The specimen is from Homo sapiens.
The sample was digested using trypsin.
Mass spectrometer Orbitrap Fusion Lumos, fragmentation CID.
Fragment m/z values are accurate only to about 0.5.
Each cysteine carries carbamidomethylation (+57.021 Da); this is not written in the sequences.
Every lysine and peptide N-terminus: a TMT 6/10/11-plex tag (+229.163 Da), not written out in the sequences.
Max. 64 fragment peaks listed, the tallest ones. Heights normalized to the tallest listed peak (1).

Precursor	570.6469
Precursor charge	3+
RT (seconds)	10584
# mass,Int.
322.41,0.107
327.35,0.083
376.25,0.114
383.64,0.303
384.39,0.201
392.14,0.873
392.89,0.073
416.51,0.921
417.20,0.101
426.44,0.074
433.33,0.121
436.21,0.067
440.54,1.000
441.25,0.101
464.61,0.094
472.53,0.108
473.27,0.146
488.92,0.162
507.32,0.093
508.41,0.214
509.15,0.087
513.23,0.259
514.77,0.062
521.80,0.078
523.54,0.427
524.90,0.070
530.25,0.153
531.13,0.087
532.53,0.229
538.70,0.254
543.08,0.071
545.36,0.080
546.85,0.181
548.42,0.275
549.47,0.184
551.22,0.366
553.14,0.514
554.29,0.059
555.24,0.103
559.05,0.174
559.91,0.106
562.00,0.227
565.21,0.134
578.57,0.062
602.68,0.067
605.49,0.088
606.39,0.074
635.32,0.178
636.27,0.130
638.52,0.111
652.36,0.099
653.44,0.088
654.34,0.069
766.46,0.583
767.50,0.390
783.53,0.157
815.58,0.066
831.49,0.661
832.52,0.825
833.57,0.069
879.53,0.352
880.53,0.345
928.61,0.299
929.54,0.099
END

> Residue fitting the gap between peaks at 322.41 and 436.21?
The spacing comes out at 113.80. That corresponds to asparagine (N), residue mass 114.04.

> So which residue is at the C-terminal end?
Arginine, R.

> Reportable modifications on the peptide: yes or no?
Modified: yes (oxidation on M3).

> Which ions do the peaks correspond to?
- 322.41: y_2+
- 416.51: y_8++
- 436.21: y_3+
- 488.92: b_6++
- 507.32: y_4+
- 538.70: b_7++
- 635.32: y_6+ or b_3-H2O+
- 766.46: b_4+
- 831.49: y_8+
- 879.53: b_5+

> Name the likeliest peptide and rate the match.
EFM[+15.9949]ILPVGAANFR (confidence 99%)

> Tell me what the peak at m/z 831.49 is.
Peak m/z 831.49 -> y_8+: the last 8 residues (PVGAANFR), charge 1+.

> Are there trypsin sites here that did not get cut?
No missed sites.

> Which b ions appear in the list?
b4, b5, b6 and b7.

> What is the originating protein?
Alpha-enolase (ENO1, P06733), residues 167 to 179.